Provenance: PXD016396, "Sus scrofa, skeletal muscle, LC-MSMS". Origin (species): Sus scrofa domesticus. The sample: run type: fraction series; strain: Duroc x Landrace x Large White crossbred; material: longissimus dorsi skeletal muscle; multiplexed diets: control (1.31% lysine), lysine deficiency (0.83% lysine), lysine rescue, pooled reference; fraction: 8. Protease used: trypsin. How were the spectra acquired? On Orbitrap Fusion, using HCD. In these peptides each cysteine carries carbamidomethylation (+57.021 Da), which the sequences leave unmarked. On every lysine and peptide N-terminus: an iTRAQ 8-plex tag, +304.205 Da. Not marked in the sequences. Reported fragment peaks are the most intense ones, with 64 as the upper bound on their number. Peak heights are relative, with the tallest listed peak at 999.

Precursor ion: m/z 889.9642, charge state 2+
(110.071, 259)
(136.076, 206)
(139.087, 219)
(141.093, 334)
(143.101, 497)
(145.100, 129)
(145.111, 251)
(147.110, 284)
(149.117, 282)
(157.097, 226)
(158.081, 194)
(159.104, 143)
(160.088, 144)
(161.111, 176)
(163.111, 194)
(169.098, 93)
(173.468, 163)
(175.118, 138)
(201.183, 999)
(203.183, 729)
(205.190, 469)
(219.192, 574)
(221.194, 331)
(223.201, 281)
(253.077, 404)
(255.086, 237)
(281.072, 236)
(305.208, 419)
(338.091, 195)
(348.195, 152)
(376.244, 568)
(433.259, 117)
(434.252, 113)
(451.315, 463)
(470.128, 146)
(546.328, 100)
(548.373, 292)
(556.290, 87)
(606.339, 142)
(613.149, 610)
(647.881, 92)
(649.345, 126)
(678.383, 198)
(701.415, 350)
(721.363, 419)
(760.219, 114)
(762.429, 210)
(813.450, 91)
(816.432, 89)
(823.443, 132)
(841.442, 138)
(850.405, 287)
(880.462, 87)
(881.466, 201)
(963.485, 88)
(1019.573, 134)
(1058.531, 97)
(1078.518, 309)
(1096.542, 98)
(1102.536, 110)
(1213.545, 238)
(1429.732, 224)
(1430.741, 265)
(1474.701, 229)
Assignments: imm(Y) 136.08 | b1+ 376.24 | b3+ 606.34 | y3+ 701.42 | b4+ 721.36 | y4+ 816.43 | b5+ 850.41 | parent-NH3++ 881.47 | b6+ 963.49 | b7+ 1078.52
Proposed sequence: ATEDELDKYS, probability 0.99
Mods: only the fixed ones; Monoisotopic mass: 1777.9195 Da; Error: -3.2 ppm; Explained intensity: 17%; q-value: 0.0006; Measured neutral mass: 1777.914 Da; Specificity: one end was not made by the enzyme